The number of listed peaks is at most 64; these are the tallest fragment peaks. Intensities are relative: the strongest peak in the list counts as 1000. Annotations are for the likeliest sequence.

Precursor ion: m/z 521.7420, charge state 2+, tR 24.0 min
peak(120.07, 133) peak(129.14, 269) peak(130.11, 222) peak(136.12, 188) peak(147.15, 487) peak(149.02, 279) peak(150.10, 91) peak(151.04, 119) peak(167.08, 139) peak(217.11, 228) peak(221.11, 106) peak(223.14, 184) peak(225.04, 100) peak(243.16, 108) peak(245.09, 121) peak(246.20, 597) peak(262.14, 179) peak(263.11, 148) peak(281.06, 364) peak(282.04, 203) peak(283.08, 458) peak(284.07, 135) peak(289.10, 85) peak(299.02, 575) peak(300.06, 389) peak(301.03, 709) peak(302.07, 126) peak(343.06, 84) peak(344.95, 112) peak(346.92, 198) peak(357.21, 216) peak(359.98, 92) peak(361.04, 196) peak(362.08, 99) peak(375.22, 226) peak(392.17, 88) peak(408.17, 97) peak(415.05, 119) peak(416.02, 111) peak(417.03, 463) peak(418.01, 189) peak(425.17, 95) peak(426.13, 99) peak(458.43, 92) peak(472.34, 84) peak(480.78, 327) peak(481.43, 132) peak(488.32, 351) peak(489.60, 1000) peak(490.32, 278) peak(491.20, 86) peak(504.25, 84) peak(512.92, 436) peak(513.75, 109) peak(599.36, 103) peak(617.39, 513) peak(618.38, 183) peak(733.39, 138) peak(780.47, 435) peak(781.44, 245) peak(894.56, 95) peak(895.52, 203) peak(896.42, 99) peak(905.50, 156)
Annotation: 147.15 y1; 246.20 y2; 375.22 y3; 488.32 y4; 617.39 y5; 780.47 y6; 895.52 y7; 263.11 b2; 426.13 b3; 129.14 y1-H2O; 357.21 y3-H2O; 599.36 y5-H2O; 245.09 b2-H2O; 408.17 b3-H2O; 120.07 a1; 512.92 precursor-H2O 2+; 136.12 immonium Y; 618.38 y5 isotope; 781.44 y6 isotope
Possible identities:
* M[Oxidation]N[Deamidated]YEIEVK 99%
PTMs: oxidation on M1 and deamidation on N2 | Molecular formula: C45H71N9O17S | Monoisotopic mass: 1041.4689 Da | Source protein: Transcription activator effector binding (Ccel_3263, B8I0Z6) | Position in protein: 1-8 | Species: Ruminiclostridium cellulolyticum | Observed mass: 1041.469 Da | Residues whose order the peaks leave open: none

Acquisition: The sample: organism: Ruminiclostridium cellulolyticum + Desulfovibrio vulgaris + Methanospirillum hungatei + Methanosaeta concilii; strain: H10 + Hildenborough + JF-1 + GP6; material: cells (quad-culture cell pellet); medium: modified VM medium with 10 g/L cellulose. Cleavage enzyme: trypsin. Measured on LTQ Orbitrap Elite (HCD). Fragments were measured at unit resolution, so match them within 0.5 m/z.